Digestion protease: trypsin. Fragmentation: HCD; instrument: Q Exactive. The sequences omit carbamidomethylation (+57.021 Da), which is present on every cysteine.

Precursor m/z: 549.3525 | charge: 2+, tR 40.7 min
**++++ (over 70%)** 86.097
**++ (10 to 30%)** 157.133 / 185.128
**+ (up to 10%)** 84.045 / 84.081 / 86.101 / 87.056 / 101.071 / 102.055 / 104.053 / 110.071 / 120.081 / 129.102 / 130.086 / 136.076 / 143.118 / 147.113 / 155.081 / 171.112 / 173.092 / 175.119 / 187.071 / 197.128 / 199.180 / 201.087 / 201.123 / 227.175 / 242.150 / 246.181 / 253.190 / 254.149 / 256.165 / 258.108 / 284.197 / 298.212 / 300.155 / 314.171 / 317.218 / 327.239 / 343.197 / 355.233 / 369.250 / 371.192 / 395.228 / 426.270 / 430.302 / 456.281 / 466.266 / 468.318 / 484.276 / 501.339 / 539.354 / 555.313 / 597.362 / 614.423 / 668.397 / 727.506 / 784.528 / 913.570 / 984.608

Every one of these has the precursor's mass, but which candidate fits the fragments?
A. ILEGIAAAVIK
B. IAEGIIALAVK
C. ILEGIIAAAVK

Best fit: B

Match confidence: 0.99
Peaks accounted for: 84.045 is E-H2O immonium, 84.081 is K-NH3 immonium, 86.097 is L/I immonium, 102.055 is E immonium, 129.102 is y1-H2O, 130.086 is y1-NH3, 143.118 is internal-GI-CO, 147.113 is y1, 157.133 is a2, 171.112 is internal-GI, 173.092 is internal-AE-CO, 185.128 is b2, 187.071 is internal-EG, 199.180 is internal-II-CO, 201.087 is internal-AE, 227.175 is internal-II, 246.181 is y2, 256.165 is internal-ALA, 258.108 is internal-AEG, 284.197 is internal-GII, 298.212 is internal-IIA, 300.155 is internal-EGI, 314.171 is b3, 317.218 is y3, 343.197 is a4, 355.233 is internal-GIIA, 369.250 is internal-IALA, 371.192 is b4, 430.302 is y4, 456.281 is a5, 466.266 is b5-H2O, 484.276 is b5, 501.339 is y5, 597.362 is b6, 614.423 is y6, 668.397 is b7, 727.506 is y7, 784.528 is y8, 913.570 is y9, 984.608 is y10